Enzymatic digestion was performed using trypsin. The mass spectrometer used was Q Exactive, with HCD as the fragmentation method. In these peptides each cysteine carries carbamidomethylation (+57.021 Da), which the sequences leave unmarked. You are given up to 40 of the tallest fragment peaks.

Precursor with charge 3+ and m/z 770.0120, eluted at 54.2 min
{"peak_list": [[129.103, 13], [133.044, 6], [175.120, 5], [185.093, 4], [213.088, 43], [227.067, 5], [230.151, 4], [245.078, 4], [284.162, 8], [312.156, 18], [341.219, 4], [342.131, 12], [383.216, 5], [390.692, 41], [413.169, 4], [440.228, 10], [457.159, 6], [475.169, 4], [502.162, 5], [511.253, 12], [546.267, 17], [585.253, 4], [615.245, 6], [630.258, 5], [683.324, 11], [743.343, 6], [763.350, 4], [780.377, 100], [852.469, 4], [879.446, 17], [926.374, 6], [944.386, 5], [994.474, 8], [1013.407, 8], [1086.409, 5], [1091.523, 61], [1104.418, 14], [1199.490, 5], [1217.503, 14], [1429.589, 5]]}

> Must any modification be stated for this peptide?
No, none to report.

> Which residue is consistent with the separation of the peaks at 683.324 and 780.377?
Spacing 97.053 -> proline (P), residue mass 97.053.

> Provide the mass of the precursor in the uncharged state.
Take the m/z, subtract 1.00728, multiply what remains by 3, and you get 2307.014 Da.

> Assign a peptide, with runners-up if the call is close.
EDETKPEDCIPDVPGNEHAR (0.99)

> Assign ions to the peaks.
175.120 y1 | 383.216 y3 | 683.324 y6 | 780.377 y7 | 390.692 y7++ | 879.446 y8 | 440.228 y8++ | 994.474 y9 | 1091.523 y10 | 546.267 y10++ | 245.078 b2 | 475.169 b4 | 944.386 b8 | 1104.418 b9 | 1217.503 b10 | 1429.589 b12 | 763.350 y7-NH3 | 227.067 b2-H2O | 457.159 b4-H2O | 585.253 b5-H2O | 926.374 b8-H2O | 1086.409 b9-H2O | 1199.490 b10-H2O | 185.093 int. PD-CO | 213.088 int. PD | 230.151 int. TK | 312.156 int. PDV | 342.131 int. PED | 502.162 int. PEDC | 615.245 int. PEDCI | 133.044 immonium C(cam)

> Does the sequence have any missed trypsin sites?
No missed cleavages.